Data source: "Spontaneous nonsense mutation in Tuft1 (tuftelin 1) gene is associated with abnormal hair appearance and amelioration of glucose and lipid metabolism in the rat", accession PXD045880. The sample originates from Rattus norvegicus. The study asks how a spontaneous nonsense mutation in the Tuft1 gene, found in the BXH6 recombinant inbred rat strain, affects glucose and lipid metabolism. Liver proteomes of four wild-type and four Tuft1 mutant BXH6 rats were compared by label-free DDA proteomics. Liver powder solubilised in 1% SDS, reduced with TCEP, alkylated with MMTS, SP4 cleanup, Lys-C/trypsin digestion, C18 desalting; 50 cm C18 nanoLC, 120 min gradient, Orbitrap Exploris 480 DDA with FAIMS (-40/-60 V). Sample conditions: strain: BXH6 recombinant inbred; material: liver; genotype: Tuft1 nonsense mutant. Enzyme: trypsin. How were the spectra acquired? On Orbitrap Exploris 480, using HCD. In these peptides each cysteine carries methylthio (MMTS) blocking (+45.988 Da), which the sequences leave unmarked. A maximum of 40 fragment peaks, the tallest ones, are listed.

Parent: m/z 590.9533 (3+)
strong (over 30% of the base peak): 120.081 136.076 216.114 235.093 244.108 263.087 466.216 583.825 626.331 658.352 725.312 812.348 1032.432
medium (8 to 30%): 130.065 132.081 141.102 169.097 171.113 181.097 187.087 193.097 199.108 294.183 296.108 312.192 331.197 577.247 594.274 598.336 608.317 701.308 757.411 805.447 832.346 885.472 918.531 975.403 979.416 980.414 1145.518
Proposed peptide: GWAPTLIGYSMQGLCK - almost certain
PTMs: only the fixed ones; Chemical formula: C79H123N19O21S3; Theoretical neutral mass: 1769.8303 Da; Precursor error: +4.4 ppm; Bonds covered: 9 of 15; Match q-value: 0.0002; Taxon: Rattus norvegicus; Measured neutral mass: 1769.838 Da
Matched peaks: 296.11 (y2 +CK) | 466.22 (y4 +GL) | 594.27 (y5 +Q) | 725.31 (y6 +M) | 812.35 (y7 +S) | 975.40 (y8 +Y) | 1032.43 (y9 +G) | 1145.52 (y10 +I) | 244.11 (b2 +GW) | 626.33 (b6) | 577.25 (y5-NH3) | 608.32 (b6-H2O) | 216.11 (a2) | 598.34 (a6) | 141.10 (internal-AP-CO) | 169.10 (internal-AP) | 171.11 (internal-IG) | 181.10 (internal-PT-H2O) | 199.11 (internal-PT) | 235.09 (internal-LC-CO) | 263.09 (internal-LC) | 294.18 (internal-PTL-H2O) | 312.19 (internal-PTL) | 136.08 (imm(Y))